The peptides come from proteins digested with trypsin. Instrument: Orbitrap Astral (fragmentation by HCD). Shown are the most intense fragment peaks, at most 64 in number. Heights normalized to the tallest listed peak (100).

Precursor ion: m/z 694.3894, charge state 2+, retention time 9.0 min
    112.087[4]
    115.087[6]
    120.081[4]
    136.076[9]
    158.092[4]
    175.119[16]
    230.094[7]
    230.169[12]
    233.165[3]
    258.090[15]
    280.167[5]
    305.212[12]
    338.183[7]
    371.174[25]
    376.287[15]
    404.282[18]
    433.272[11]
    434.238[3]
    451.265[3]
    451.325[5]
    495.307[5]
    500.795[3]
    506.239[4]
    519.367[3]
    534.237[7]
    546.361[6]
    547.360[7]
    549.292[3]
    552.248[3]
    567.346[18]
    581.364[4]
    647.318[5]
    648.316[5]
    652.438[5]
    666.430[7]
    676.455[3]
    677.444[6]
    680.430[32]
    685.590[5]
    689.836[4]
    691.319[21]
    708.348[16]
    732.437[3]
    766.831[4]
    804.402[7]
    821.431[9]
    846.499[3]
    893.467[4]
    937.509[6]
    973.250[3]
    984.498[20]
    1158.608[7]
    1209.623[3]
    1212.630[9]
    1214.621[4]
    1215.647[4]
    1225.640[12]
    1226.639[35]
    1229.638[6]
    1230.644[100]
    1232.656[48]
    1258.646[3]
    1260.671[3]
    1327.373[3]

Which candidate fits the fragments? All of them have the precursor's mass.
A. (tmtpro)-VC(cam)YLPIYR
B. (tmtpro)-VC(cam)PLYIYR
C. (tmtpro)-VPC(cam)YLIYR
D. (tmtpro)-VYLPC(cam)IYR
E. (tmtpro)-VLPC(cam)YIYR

D, which is (tmtpro)-VYLPC(cam)IYR.

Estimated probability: 99%
Ions assigned:
175.12  y1
338.18  y2
451.27  y3
708.35  y5
821.43  y6
984.50  y7
404.28  b1
567.35  b2
680.43  b3
937.51  b5
158.09  y1-NH3
434.24  y3-NH3
691.32  y5-NH3
804.40  y6-NH3
376.29  a1
652.44  a3
371.17  internal LPC(cam)
534.24  internal YLPC(cam)
112.09  R-NH3 immonium
136.08  Y immonium
305.21  intact tag